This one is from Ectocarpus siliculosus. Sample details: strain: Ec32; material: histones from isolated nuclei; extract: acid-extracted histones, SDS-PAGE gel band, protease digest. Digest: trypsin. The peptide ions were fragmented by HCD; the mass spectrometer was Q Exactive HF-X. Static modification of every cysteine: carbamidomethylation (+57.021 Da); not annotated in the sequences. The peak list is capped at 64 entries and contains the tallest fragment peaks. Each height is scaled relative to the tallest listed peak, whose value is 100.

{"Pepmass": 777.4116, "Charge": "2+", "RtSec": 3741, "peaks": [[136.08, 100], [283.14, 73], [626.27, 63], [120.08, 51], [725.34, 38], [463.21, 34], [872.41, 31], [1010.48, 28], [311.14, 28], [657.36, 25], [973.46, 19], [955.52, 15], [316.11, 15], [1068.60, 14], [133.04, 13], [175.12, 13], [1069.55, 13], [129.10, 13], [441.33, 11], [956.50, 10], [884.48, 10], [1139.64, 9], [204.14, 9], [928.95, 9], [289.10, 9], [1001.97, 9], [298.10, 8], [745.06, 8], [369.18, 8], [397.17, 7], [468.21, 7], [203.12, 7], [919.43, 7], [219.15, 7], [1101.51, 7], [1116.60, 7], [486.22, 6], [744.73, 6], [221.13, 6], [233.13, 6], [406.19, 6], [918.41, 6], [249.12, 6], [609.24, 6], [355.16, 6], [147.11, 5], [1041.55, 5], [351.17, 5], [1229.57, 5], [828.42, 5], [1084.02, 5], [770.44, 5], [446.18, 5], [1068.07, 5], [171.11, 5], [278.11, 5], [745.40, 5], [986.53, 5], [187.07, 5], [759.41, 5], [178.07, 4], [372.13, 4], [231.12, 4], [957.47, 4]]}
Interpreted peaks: [(147.11, "y1"), (204.14, "y2"), (657.36, "y6"), (770.44, "y7"), (884.48, "y8"), (955.52, "y9"), (1068.60, "y10"), (1139.64, "y11"), (187.07, "b2"), (316.11, "b3"), (486.22, "b5"), (129.10, "y1-H2O"), (298.10, "b3-H2O"), (397.17, "b4-H2O"), (468.21, "b5-H2O")]
Match: EGEVALANLPEQVGK
Probability: 99%
Other contenders: none found
Monoisotopic mass: 1552.8097 Da; Mass error: -0.7 ppm; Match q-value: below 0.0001; Protein: Proteasome activator PA28 C-terminal domain-containing protein (Esi_0638_0004, D7G5E6); Neutral mass: 1552.809 Da